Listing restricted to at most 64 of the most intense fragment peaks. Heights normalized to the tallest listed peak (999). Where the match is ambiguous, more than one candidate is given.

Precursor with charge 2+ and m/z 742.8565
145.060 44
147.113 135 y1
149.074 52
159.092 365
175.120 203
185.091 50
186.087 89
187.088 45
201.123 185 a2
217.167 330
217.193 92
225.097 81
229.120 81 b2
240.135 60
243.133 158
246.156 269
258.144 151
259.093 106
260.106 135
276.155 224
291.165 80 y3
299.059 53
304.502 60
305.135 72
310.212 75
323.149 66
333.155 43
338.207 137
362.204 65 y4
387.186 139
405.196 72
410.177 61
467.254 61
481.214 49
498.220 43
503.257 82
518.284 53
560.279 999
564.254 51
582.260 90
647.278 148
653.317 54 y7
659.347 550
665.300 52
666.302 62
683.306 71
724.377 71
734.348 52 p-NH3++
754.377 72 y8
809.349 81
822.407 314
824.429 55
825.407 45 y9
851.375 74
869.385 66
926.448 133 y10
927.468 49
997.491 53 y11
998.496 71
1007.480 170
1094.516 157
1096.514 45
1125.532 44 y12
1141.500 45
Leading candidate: EVMQATATSGFASGK (0.90)
Mods: none; Mass error: +0.5 ppm; Share of listed intensity explained: 13%; Bond coverage: 10 of 14; Protein: Isoform 4 of WW domain-containing adapter protein with coiled-coil (WAC, Q9BTA9-5); Location: 190-204; Taxon: Homo sapiens

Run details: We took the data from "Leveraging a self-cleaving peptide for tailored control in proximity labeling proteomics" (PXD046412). Sample from Homo sapiens. The study tests a T2A self-cleaving peptide and a non-cleavable mutant as matched controls for TurboID proximity labeling, so that the protein of interest is present in both experimental and control setups. It is applied to find interactors of the glucocorticoid receptor and the SARS-CoV-2 nucleocapsid and NSP7 proteins in doxycycline-inducible human cells. Sample conditions: material: cells; extract: streptavidin pull-down of biotinylated proteins. Proteins were digested with trypsin. MS used: Q Exactive HF. Charge deconvolution was applied to those fragments whose charge was readable.